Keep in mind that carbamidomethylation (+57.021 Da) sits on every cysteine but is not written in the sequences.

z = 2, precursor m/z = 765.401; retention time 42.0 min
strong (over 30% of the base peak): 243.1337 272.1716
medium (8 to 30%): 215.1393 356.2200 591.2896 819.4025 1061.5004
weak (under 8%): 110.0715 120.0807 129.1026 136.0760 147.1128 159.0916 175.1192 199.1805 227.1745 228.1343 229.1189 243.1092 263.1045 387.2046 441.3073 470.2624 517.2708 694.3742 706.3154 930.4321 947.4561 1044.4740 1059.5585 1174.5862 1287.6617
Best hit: LELINQLDGFDPR
Reliability: 0.99
PTMs: none; Monoisotopic mass: 1528.7886 Da; Matched intensity: 94%; Neutral mass: 1528.787 Da; Residues whose order the peaks leave open: L1-E2, G9-D11
Interpreted peaks: 120.0807: imm(F) | 175.1192: y1 | 199.1805: internal LI-CO | 215.1393: a2 | 227.1745: internal LI | 228.1343: internal IN | 229.1189: internal LD | 243.1092: internal NQ | 243.1337: b2 | 263.1045: internal FD | 272.1716: y2 | 356.2200: b3 | 470.2624: internal ELIN | 591.2896: y5 | 694.3742: b6-NH3 | 706.3154: y6 | 819.4025: y7 | 930.4321: y8-NH3 | 947.4561: y8 | 1044.4740: y9-NH3 | 1061.5004: y9 | 1174.5862: y10 | 1287.6617: y11

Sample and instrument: The sample material stems from Homo sapiens. Sample details: run type: fraction series; strain: Hep3B; material: cells; health: hepatocellular carcinoma; method: Q Exactive, data-dependent LC-MS/MS; fraction: fraction 8. How were the ions fragmented? By HCD.